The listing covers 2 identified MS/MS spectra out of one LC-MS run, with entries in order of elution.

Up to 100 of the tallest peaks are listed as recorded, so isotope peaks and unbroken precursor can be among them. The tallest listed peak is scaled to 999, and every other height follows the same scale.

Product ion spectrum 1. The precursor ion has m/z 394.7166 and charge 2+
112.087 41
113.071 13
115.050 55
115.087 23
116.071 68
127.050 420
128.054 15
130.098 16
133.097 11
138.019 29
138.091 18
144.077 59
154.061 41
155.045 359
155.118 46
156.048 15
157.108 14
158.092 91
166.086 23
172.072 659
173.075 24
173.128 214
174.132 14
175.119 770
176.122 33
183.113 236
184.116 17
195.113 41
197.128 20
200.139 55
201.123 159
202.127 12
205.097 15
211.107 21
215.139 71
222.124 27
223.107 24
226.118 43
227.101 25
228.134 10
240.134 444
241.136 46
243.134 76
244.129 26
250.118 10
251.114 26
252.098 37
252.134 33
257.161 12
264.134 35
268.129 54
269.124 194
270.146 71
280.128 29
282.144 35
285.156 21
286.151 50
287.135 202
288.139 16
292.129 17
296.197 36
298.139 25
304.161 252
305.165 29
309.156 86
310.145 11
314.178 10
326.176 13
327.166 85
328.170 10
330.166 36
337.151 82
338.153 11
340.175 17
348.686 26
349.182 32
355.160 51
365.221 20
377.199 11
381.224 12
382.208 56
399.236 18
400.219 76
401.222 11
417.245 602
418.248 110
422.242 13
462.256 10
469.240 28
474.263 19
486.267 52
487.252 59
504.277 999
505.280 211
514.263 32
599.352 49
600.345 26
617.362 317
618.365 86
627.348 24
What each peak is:
m/z 175.119: y1+
m/z 304.161: y2+
m/z 417.245: y3+
m/z 504.277: y4+
m/z 617.362: y5+
m/z 172.072: b2+
m/z 285.156: b3+
m/z 157.108: y1-H2O+
m/z 158.092: y1-NH3+
m/z 286.151: y2-H2O+
m/z 287.135: y2-NH3+
m/z 399.236: y3-H2O+
m/z 400.219: y3-NH3+
m/z 486.267: y4-H2O+
m/z 487.252: y4-NH3+
m/z 244.129: y4-NH3++
m/z 599.352: y5-H2O+
m/z 154.061: b2-H2O+
m/z 155.045: b2-NH3+
m/z 268.129: b3-NH3+
m/z 355.160: b4-NH3+
m/z 144.077: a2+
m/z 257.161: a3+
m/z 173.128: internal-LS-CO
m/z 183.113: internal-LS-H2O
m/z 200.139: internal-NL-CO
m/z 201.123: internal-LS
m/z 215.139: internal-LE-CO
m/z 228.134: internal-NL
m/z 243.134: internal-LE
m/z 330.166: internal-SLE
m/z 112.087: R-NH3 immonium
m/z 156.048: b2-NH3+ isotope
m/z 173.075: b2+ isotope
m/z 174.132: internal-LS-CO isotope
m/z 176.122: y1+ isotope
m/z 184.116: internal-LS-H2O isotope
m/z 202.127: internal-LS isotope
m/z 288.139: y2-NH3+ isotope
m/z 305.165: y2+ isotope
m/z 401.222: y3-NH3+ isotope
m/z 418.248: y3+ isotope
m/z 505.280: y4+ isotope
m/z 618.365: y5+ isotope
Putative IDs:
1. GNLSLER	0.99
Modified residues: none
Precursor error: -0.2 ppm
Precursor neutral mass: 787.419 Da
Order taken from the database: G1-N2

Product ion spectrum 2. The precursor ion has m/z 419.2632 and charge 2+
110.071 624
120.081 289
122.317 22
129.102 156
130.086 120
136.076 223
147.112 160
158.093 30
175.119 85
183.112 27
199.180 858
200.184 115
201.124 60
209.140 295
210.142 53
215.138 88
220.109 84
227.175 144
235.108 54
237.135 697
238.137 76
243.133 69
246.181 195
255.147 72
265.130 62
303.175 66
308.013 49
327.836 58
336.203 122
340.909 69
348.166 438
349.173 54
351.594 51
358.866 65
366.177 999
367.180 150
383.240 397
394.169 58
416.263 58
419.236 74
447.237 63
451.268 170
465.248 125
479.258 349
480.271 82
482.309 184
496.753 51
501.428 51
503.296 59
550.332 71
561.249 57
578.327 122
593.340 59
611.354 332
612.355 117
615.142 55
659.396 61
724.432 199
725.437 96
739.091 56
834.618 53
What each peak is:
m/z 147.112: y1+
m/z 246.181: y2+
m/z 383.240: y3+
m/z 482.309: y4+
m/z 611.354: y5+
m/z 724.432: y6+
m/z 227.175: b2+
m/z 129.102: y1-H2O+
m/z 130.086: y1-NH3+
m/z 593.340: y5-H2O+
m/z 199.180: a2+
m/z 336.203: internal-VHV
m/z 348.166: internal-EVH-H2O
m/z 366.177: internal-EVH
m/z 465.248: internal-EVHV
m/z 479.258: internal-LEVH
m/z 110.071: H immonium
m/z 200.184: a2+ isotope
m/z 349.173: internal-EVH-H2O isotope
m/z 367.180: internal-EVH isotope
m/z 612.355: y5+ isotope
m/z 725.437: y6+ isotope
Putative IDs:
1. LLEVHVK	0.99
Modified residues: none
Precursor error: -0.2 ppm
Precursor neutral mass: 836.512 Da
Order taken from the database: none

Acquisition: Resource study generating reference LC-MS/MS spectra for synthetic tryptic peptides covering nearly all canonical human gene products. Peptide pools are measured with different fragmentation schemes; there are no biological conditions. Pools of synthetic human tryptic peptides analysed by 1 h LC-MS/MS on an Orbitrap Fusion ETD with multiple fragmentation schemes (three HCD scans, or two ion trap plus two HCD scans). Conditions of this sample: run type: standard. Peptide fragmentation: HCD. These are synthetic peptides, not a digest.